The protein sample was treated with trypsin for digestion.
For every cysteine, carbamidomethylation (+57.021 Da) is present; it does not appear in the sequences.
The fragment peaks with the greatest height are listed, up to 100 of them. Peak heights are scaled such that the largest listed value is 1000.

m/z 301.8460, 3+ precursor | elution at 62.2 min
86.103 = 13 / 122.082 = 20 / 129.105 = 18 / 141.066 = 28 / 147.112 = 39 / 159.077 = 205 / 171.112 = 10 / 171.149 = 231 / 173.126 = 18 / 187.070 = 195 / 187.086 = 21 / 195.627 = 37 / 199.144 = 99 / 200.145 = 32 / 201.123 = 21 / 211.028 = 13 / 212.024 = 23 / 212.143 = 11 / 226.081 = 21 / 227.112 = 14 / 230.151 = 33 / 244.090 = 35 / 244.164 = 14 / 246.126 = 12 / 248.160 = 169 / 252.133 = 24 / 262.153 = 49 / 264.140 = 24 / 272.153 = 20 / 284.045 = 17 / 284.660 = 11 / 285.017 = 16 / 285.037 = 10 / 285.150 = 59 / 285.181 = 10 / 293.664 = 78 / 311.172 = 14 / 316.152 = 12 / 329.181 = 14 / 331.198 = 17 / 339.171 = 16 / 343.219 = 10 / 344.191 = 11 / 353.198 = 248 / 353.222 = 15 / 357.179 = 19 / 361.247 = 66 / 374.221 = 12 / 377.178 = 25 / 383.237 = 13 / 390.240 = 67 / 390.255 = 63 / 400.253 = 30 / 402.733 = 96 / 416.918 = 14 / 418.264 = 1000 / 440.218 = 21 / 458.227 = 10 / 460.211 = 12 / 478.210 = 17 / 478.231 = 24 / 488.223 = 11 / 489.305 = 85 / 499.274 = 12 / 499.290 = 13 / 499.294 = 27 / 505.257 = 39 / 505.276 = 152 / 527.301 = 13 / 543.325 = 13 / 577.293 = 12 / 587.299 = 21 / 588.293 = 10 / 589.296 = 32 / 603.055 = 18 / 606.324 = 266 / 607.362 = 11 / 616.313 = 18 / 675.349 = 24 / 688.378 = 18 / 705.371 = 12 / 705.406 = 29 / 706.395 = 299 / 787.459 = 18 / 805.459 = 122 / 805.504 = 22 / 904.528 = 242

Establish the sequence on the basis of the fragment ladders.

The uncharged mass of the precursor at m/z 301.8460 (3+) is 902.516 Da.

For the y series, read from the C-terminus and start from water plus a proton (19.018):
y1 147.112: +128.094 = K
y3 390.240: +243.128 = a gap that fits D + K, or R + S (order open)
y4 505.276: +115.036 = D
y5 606.324: +101.048 = T
From the last y ion up to MH+: 297.20 = a gap (residues unknown)

From these steps alone: {297.20}TD{243.128}K.

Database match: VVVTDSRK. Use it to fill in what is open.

- VVV: calculated 297.205, observed 297.20
- SR: calculated 243.133, observed 243.128
Calculated mass 902.519 Da; observed 902.516 Da.

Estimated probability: 99%
Peak assignments:
606.324	y5
353.198	y6^2+
171.149	a2
505.276	y4
199.144	b2
402.733	y7^2+
390.240	y3
147.112	y1
195.627	y3^2+
200.145	b2 iso1
589.296	y5-17
316.152	int(VTD)
344.191	y6-18^2+